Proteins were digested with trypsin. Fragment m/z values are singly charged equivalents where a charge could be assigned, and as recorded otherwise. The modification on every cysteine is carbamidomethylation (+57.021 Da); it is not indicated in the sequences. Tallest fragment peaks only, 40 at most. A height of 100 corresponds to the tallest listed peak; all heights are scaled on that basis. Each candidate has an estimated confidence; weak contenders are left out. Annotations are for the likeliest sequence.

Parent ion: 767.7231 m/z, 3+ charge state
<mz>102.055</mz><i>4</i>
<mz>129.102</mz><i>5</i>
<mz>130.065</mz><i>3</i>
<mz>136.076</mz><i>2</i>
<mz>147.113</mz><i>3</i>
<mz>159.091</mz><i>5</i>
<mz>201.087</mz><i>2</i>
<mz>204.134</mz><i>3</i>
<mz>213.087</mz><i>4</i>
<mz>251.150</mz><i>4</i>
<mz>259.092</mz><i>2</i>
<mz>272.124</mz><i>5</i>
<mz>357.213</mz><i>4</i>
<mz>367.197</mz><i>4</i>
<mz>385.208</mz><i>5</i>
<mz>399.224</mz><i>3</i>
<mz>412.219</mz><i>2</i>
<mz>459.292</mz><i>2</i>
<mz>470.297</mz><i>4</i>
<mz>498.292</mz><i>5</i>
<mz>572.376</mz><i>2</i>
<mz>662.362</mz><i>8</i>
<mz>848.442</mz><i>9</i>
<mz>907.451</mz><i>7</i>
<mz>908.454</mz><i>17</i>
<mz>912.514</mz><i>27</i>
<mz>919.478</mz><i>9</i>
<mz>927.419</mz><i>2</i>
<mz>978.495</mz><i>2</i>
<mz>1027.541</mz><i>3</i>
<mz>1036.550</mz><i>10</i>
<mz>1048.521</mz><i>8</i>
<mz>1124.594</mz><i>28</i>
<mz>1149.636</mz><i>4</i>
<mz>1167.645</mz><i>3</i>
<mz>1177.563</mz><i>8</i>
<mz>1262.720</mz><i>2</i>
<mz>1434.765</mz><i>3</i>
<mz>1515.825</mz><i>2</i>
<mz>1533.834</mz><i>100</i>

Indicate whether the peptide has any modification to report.
No reportable modification.

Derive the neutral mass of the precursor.
2300.147 Da, found by subtracting 1.00728 from the m/z and multiplying the difference by 3.

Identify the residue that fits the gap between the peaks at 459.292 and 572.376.
The difference is 113.084, which corresponds to leucine or isoleucine (L/I), residue mass 113.084.

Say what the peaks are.
147.113 y1 | 459.292 y4 | 572.376 y5 | 912.514 y8 | 1027.541 y9 | 1124.594 y10 | 251.150 b2 | 662.362 b6 | 848.442 b7 | 919.478 b8 | 1048.521 b9 | 1177.563 b10 | 129.102 y1-H2O | 412.219 PSVQ internal | 102.055 Imm-E | 159.091 Imm-W

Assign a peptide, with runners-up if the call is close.
LHPSVQWAEEPDPNELAQIK
Assignment confidence: confident

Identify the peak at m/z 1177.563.
You are looking at b10 at m/z 1177.563, which corresponds to the first 10 residues (LHPSVQWAEE), charge 1+.